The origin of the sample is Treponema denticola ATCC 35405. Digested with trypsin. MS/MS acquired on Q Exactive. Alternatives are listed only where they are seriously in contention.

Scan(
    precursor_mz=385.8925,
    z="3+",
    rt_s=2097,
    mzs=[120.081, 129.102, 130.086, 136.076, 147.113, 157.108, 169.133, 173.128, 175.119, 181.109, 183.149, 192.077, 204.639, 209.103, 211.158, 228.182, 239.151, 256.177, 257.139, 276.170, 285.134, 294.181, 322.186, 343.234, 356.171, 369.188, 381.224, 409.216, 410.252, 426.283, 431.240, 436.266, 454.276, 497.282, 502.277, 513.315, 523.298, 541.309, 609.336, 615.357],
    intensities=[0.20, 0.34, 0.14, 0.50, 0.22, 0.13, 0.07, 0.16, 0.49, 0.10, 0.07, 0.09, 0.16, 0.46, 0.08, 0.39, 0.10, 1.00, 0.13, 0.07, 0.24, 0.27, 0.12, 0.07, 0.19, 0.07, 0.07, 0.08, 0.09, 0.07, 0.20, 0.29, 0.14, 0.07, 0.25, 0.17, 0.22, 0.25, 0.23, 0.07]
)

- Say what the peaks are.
  y1: 147.113
y2: 294.181
y3: 431.240
y4: 502.277
y5: 615.357
b2: 256.177
b4: 454.276
b5: 541.309
y1-H2O: 129.102
y1-NH3: 130.086
y2-H2O: 276.170
b2-NH3: 239.151
b2-NH3 2+: 120.081
b4-H2O: 436.266
b5-H2O: 523.298
a2: 228.182
a4: 426.283
a5: 513.315
AH-CO internal: 181.109
AH internal: 209.103
HF-CO internal: 257.139
HF internal: 285.134
IAH internal: 322.186
AHF internal: 356.171
SIAH internal: 409.216

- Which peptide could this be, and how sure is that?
  1. RVPTSIAHFK, high, 99%